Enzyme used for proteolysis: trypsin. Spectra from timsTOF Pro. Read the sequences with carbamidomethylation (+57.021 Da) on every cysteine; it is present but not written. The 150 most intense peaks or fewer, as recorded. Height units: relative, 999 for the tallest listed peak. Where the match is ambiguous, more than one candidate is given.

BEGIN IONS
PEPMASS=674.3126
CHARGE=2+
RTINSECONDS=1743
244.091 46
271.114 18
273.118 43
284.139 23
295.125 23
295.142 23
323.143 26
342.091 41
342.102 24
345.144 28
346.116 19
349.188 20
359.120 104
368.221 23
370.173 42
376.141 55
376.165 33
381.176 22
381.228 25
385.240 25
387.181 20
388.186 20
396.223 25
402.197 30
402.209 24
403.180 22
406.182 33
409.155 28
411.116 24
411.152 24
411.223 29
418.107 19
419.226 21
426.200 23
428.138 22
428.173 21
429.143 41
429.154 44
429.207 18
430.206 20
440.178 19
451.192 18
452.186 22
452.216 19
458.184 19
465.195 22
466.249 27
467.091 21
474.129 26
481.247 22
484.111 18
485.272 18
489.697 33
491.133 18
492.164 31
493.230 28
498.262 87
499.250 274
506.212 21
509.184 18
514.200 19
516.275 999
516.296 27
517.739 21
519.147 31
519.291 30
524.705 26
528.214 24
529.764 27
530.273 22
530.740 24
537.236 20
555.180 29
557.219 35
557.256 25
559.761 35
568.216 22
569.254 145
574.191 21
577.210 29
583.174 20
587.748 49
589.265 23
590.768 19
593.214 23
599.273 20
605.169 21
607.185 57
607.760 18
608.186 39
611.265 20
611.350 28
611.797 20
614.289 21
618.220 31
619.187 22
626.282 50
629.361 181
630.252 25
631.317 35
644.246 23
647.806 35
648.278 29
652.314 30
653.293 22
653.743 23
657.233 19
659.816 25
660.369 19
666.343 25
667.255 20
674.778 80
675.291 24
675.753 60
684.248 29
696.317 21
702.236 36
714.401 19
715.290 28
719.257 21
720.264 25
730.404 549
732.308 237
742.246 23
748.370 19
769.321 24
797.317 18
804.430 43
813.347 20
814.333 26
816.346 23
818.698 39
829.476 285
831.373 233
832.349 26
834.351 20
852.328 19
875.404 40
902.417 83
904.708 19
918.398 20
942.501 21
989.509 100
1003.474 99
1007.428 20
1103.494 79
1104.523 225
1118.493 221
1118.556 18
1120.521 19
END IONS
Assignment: DQDCVTLPANSK
Probability correct: 99%
Calculated mass: 1346.6136 Da
Share of listed intensity explained: 44%
Cleavages seen: 7 of 11
Order taken from the database: D1-Q2, A9-K12
Fragment assignments: 244.091 = b2 | 273.118 = internal ANS | 342.091 = b3-NH3 | 359.120 = b3 | 370.173 = internal PANS | 396.223 = internal LPAN | 402.197 = y4-NH3 | 419.226 = y4 | 498.262 = y5-H2O | 499.250 = y5-NH3 | 516.275 = y5 | 519.147 = b4 | 611.350 = y6-H2O | 618.220 = b5 | 629.361 = y6 | 702.236 = b6-NH3 | 719.257 = b6 | 730.404 = y7 | 814.333 = b7-H2O | 829.476 = y8 | 832.349 = b7 | 989.509 = y9 | 1104.523 = y10